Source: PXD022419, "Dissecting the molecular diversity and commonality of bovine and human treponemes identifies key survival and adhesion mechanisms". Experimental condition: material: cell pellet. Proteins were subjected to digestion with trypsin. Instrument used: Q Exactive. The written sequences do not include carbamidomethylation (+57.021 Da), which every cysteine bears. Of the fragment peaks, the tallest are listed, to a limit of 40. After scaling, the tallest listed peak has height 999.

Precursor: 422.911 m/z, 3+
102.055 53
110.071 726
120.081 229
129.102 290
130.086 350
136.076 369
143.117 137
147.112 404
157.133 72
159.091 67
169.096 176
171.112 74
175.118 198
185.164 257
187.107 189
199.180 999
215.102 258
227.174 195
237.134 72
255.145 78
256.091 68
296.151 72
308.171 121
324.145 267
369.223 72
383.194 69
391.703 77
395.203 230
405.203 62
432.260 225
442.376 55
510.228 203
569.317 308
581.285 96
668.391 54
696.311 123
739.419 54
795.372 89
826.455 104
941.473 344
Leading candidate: LIVDSAVHWVK
How sure: confident, 99%
Modifications: none
Molecular formula: C60H95N15O15
Intensity explained: 70%
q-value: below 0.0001
Protein match: Pullulanase, extracellular (HMPREF9195_02130, A0AA87NNI1)
Position in protein: 312-322
Identified fragments:
199.180	a2
110.071	imm H
147.112	y1
130.086	y1-NH3
941.473	y8
569.317	y4
129.102	y1-H2O
324.145	internal-HW
215.102	internal-VD
395.203	internal-SAVH
432.260	y3
227.174	b2
187.107	internal-VD-CO
143.117	internal-AV-CO
308.171	internal-AVH
826.455	y7
171.112	internal-AV
237.134	internal-VH
296.151	internal-HW-CO
159.091	imm W
668.391	y5
739.419	y6